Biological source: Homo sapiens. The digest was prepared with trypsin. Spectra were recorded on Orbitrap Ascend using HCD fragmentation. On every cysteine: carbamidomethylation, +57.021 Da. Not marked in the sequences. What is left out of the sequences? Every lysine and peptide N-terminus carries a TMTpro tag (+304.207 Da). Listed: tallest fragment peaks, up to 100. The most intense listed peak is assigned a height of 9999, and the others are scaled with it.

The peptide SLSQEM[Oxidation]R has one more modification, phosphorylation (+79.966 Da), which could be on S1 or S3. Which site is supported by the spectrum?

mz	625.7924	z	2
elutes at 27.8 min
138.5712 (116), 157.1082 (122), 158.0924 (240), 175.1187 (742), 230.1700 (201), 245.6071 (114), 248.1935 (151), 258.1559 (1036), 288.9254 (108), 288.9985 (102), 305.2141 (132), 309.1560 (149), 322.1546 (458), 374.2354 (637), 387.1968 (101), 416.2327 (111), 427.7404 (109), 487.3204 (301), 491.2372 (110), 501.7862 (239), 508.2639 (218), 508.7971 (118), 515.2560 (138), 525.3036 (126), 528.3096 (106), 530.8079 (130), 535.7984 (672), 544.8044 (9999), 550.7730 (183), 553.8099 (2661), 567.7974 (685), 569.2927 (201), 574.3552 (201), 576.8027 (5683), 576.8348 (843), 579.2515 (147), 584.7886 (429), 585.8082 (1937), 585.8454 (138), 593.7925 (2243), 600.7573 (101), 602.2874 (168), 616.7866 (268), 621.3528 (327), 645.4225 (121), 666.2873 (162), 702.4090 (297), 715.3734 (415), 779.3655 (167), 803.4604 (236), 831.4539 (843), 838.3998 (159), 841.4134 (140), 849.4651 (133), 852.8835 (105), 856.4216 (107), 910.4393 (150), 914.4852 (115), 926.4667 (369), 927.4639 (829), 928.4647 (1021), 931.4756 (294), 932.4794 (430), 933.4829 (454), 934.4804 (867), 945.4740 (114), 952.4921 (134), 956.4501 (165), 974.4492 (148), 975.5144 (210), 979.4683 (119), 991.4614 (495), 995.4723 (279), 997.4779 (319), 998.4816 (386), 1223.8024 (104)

The answer is S1, corresponding to S[Phospho]LSQEM[Oxidation]R. The fragment evidence, y5+ at 666.2873 and y6+ at 779.3655, agrees with S1 but not with S3.

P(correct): 99%
Identified fragments: 157.1082 y1-H2O+; 158.0924 y1-NH3+; 175.1187 y1+; 258.1559 y2-CH4SO+; 305.2141 intact tag; 322.1546 y2+; 387.1968 y3-CH4SO+; 487.3204 b2-H3PO4+; 515.2560 y4-CH4SO+; 574.3552 b3-H3PO4+; 576.8027 parent-H3PO4++; 579.2515 y4+; 593.7925 parent-CH4SO++; 602.2874 y5-CH4SO+; 616.7866 parent-H2O++; 666.2873 y5+; 702.4090 b4-H3PO4+; 715.3734 y6-CH4SO+; 779.3655 y6+; 831.4539 b5-H3PO4+